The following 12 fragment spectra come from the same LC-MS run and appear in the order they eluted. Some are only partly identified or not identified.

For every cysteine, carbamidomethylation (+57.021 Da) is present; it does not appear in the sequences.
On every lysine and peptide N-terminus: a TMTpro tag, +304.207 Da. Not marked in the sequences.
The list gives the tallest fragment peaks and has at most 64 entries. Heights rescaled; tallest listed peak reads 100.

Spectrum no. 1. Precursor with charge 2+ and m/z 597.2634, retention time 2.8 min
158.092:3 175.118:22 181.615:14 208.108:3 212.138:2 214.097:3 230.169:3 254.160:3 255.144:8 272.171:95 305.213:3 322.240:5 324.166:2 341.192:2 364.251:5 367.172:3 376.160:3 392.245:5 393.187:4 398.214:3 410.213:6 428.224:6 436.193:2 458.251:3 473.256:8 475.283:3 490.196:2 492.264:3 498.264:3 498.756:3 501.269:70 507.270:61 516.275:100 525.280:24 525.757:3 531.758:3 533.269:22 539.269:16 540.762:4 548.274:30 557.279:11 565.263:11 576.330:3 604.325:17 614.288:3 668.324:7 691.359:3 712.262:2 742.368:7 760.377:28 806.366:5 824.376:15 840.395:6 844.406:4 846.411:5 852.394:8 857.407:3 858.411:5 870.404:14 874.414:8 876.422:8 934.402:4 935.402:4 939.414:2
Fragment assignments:
| m/z | ion |
|---|---|
| 175.12 | y1 +R |
| 272.17 | y2 +P |
| 392.25 | b1 +S |
| 668.32 | b3 +M[+15.9949]E |
| 158.09 | y1-NH3 |
| 254.16 | y2-H2O |
| 255.14 | y2-NH3 |
| 341.19 | y3-H3PO4 |
| 428.22 | y4-H3PO4 |
| 557.28 | y5-H3PO4 |
| 475.28 | b2-CH4SO |
| 604.33 | b3-CH4SO |
| 691.36 | b4-CH4SO |
| 824.38 | b5-H3PO4 |
| 364.25 | a1 |
| 548.27 | p-H3PO4++ |
| 565.26 | p-CH4SO++ |
| 305.21 | intact tag |
First choice: SM[+15.9949]ESS[+79.9663]PR
ID confidence: 90%
Not ruled out: nothing close

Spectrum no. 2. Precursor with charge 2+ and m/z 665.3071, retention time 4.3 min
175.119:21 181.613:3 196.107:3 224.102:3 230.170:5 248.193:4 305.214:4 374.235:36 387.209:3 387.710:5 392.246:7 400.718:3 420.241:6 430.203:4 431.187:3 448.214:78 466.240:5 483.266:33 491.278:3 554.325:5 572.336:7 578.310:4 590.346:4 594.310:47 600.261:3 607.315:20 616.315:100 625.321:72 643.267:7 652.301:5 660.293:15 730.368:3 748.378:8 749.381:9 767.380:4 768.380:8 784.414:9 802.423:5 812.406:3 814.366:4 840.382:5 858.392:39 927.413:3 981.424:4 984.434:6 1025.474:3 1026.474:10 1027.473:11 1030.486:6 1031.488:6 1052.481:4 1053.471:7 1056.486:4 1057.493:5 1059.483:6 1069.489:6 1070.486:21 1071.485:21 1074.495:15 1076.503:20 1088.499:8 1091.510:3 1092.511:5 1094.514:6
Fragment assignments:
| m/z | ion |
|---|---|
| 175.12 | y1 +R |
| 448.21 | y4 +GSE |
| 660.29 | y6 +PD |
| 858.39 | y8 +PT |
| 430.20 | y4-H2O |
| 431.19 | y4-NH3 |
| 643.27 | y6-NH3 |
| 840.38 | y8-H2O |
| 572.34 | b3-H3PO4 |
| 652.30 | b3-H2O |
| 784.41 | b5-H3PO4 |
| 616.32 | p-H3PO4++ |
| 305.21 | intact tag |
First choice: S[+79.9663]PTPDGSER
ID confidence: 75%
Not ruled out: nothing close

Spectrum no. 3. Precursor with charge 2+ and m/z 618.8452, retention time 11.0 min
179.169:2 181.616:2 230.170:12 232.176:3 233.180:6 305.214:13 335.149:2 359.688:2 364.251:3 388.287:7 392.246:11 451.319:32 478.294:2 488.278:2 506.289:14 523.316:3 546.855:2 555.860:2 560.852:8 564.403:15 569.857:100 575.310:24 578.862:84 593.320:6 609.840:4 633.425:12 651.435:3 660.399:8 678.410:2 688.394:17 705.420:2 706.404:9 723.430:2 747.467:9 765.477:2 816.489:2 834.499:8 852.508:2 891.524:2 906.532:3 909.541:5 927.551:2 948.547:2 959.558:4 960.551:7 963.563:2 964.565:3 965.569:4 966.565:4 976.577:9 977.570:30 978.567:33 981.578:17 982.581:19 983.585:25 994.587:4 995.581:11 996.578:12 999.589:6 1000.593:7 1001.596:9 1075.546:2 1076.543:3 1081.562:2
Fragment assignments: no ion series assigned
First choice: none found

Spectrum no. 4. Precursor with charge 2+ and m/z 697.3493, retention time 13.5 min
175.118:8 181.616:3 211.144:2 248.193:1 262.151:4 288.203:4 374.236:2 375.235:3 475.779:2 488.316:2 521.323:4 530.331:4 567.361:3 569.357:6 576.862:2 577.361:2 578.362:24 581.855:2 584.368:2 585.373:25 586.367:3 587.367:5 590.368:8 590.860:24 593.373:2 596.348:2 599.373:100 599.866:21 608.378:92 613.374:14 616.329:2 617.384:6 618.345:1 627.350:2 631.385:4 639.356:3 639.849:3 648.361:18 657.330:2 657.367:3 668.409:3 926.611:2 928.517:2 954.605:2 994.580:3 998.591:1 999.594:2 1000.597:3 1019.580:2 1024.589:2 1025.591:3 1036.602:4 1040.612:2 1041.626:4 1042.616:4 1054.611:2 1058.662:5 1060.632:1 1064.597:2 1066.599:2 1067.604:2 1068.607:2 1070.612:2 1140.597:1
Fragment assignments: no ion series assigned
First choice: none found

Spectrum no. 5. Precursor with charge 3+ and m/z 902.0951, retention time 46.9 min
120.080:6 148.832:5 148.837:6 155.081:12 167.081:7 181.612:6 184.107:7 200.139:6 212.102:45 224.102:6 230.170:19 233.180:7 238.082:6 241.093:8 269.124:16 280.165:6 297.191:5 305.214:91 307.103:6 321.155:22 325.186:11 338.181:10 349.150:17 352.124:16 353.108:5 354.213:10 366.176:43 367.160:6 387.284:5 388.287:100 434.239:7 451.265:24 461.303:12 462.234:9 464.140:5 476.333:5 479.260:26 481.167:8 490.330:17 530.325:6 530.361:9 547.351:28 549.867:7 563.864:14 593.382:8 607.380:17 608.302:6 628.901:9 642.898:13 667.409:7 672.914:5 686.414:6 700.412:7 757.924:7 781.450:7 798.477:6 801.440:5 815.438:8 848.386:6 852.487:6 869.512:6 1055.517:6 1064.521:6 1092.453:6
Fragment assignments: no ion series assigned
First choice: no confident match

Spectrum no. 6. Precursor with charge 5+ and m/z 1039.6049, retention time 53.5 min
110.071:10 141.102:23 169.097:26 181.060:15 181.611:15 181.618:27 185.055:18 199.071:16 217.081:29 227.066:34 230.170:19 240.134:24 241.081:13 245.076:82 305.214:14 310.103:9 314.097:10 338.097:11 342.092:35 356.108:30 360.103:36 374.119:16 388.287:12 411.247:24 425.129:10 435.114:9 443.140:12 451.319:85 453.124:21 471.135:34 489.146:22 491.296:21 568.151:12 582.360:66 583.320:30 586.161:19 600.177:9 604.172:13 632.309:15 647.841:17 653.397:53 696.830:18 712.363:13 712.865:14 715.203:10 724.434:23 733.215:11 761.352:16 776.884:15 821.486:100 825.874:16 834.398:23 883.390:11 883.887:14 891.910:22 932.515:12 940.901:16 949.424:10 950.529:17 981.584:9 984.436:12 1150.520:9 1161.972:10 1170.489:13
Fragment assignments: no ion series assigned
First choice: unidentified

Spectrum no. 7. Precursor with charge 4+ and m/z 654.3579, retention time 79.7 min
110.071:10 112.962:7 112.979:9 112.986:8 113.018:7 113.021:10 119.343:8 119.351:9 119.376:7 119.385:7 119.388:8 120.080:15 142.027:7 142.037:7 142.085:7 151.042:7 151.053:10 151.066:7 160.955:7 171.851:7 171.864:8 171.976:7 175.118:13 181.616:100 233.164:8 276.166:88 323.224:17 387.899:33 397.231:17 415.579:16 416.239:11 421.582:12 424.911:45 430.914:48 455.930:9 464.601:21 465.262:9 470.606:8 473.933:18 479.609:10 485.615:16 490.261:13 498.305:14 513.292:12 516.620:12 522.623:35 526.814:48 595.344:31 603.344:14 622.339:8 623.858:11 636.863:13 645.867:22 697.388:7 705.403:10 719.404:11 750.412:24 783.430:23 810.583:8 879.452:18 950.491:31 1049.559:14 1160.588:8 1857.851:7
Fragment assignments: no ion series assigned
First choice: unknown

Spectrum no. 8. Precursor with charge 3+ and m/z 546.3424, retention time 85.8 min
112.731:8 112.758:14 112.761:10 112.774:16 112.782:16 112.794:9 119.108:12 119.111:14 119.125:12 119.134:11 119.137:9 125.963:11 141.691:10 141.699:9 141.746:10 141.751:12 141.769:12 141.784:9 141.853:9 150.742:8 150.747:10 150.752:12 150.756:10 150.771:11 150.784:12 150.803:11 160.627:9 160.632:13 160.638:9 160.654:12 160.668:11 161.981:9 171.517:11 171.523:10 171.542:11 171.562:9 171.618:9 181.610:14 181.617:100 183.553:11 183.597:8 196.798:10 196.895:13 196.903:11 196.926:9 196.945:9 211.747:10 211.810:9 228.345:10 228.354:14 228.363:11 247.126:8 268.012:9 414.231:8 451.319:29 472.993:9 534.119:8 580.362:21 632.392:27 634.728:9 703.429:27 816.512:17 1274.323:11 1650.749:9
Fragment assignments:
| m/z | ion |
|---|---|
| 451.32 | y1 +K |
| 580.36 | y2 +E |
| 632.39 | b3 +VLD |
| 703.43 | b4 +A |
| 816.51 | b5 +I |
First choice: VLDAIIQEK
ID confidence: 85%
Not ruled out: nothing close

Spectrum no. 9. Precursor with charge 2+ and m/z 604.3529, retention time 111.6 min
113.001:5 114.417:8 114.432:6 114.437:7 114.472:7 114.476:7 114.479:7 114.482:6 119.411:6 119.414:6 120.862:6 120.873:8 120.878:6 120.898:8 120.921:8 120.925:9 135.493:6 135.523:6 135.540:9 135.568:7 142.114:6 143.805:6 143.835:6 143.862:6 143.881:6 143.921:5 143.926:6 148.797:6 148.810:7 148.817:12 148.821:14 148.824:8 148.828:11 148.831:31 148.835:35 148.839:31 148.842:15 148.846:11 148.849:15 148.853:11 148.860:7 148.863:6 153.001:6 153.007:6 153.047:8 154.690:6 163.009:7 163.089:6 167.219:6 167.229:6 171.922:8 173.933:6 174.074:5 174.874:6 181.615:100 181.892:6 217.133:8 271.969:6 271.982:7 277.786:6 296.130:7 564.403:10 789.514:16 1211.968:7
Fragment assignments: no ion series assigned
First choice: not identified

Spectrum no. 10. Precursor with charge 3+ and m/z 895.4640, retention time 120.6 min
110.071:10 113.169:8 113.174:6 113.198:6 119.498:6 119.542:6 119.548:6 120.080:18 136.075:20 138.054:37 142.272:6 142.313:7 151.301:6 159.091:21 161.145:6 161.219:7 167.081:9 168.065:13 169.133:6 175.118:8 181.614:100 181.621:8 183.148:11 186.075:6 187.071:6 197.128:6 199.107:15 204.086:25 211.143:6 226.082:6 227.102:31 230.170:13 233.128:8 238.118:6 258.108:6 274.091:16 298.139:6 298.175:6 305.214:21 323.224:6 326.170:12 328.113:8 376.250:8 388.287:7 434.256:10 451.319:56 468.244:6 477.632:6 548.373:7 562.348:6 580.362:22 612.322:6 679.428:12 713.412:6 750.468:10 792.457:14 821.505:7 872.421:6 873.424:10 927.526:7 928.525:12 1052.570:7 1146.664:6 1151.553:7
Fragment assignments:
| m/z | ion |
|---|---|
| 451.32 | y1 +K |
| 580.36 | y2 +E |
| 679.43 | y3 +V |
| 750.47 | y4 +A |
| 821.51 | y5 +A |
| 1146.66 | y8 +PEV |
| 562.35 | y2-H2O |
| 792.46 | b5-H3PO4 |
| 872.42 | b5-H2O |
| 1052.57 | b7-H3PO4 |
| 298.14 | int. APE |
| 326.17 | int. PEV |
| 468.24 | int. PEVAA |
| 120.08 | imm. F |
| 136.08 | imm. Y |
| 159.09 | imm. W |
| 305.21 | intact tag |
First choice: SFIGT[+79.9663]PYWMAPEVAAVEK
ID confidence: 80%
Not ruled out: S[+79.9663]FIGTPYWMAPEVAAVEK (prob. 5%)

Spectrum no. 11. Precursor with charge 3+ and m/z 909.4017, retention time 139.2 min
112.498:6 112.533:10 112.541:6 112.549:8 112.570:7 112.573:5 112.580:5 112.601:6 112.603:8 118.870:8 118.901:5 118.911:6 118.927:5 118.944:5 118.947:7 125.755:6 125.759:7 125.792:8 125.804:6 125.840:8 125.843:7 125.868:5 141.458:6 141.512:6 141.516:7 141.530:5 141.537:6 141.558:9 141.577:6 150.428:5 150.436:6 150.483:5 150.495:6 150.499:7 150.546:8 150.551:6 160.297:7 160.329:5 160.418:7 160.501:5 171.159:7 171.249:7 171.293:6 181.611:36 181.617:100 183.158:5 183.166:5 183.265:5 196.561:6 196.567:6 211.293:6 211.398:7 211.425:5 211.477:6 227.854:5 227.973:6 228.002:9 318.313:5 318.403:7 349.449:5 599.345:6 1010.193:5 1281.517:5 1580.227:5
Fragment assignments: no ion series assigned
First choice: none found

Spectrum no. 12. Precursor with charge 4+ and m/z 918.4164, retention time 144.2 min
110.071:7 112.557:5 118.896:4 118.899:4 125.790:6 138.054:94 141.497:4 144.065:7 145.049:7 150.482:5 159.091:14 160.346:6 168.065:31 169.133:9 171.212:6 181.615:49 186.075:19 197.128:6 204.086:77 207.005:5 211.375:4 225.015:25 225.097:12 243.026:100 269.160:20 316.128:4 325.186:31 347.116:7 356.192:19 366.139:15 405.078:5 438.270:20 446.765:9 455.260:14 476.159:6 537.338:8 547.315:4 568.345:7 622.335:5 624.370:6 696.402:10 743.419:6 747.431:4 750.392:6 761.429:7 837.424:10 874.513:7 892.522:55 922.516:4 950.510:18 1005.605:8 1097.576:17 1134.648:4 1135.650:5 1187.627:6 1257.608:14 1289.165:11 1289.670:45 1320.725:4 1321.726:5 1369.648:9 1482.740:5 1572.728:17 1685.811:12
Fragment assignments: no ion series assigned
First choice: not identified

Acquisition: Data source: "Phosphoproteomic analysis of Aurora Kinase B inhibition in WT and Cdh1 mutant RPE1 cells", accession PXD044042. Species sampled: Homo sapiens. Urea lysis, reduction/alkylation, LysC/trypsin digestion, TMT16 labelling, pooling, Fe-NTA phosphopeptide enrichment, StageTip desalting; hrMS2 on Orbitrap Eclipse (flow-through fractionated by basic reverse phase for RTS-SPS-MS3). Sample details: strain: RPE1; material: cells; tmt mix: wild type and Cdh1 mutant, barasertib and untreated. Digestion of the proteins employed trypsin. Spectra were recorded on Orbitrap Eclipse using HCD fragmentation.